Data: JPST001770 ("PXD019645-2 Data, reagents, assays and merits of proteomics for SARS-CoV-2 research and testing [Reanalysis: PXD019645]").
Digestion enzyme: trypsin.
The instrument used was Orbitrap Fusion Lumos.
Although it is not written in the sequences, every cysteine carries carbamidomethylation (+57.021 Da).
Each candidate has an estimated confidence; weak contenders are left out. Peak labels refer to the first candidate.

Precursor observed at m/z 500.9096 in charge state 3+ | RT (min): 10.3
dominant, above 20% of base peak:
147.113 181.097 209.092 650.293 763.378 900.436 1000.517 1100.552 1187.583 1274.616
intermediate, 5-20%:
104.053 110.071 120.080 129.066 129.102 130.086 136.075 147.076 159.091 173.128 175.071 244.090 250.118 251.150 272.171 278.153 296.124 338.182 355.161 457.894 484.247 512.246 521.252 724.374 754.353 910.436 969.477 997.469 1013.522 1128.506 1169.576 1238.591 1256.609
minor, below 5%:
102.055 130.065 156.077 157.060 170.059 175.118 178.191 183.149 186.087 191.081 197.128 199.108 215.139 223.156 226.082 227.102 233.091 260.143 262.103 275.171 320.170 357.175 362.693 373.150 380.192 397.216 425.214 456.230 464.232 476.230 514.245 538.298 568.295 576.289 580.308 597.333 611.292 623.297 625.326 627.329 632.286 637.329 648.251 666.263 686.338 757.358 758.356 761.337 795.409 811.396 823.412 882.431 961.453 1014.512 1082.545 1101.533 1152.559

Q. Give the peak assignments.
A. 147.113 [y1], 278.153 [y2], 464.232 [y3], 521.252 [y4], 650.293 [y5], 763.378 [y6], 900.436 [y7], 1013.522 [y8], 1100.552 [y9], 1187.583 [y10], 1274.616 [y11], 686.338 [y12++], 457.894 [y12+++], 227.102 [b2], 129.102 [y1-H2O], 130.086 [y1-NH3], 260.143 [y2-H2O], 632.286 [y5-H2O], 882.431 [y7-H2O], 1082.545 [y9-H2O], 1169.576 [y10-H2O], 1256.609 [y11-H2O], 209.092 [b2-H2O], 296.124 [b3-H2O], 102.055 [a1], 199.108 [a2], 147.076 [internal-SS-CO], 157.060 [internal-SS-H2O], 175.071 [internal-SS], 223.156 [internal-LH-CO], 244.090 [internal-SSS-H2O], 251.150 [internal-LH], 262.103 [internal-SSS], 320.170 [internal-SLH-H2O], 338.182 [internal-SLH], 373.150 [internal-EGW], 380.192 [internal-HLE], 425.214 [internal-SSLH], 104.053 [immonium M], 110.071 [immonium H], 159.091 [immonium W]

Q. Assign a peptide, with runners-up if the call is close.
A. EPSSSLHLEGWMK
Conf.: near certain, 99%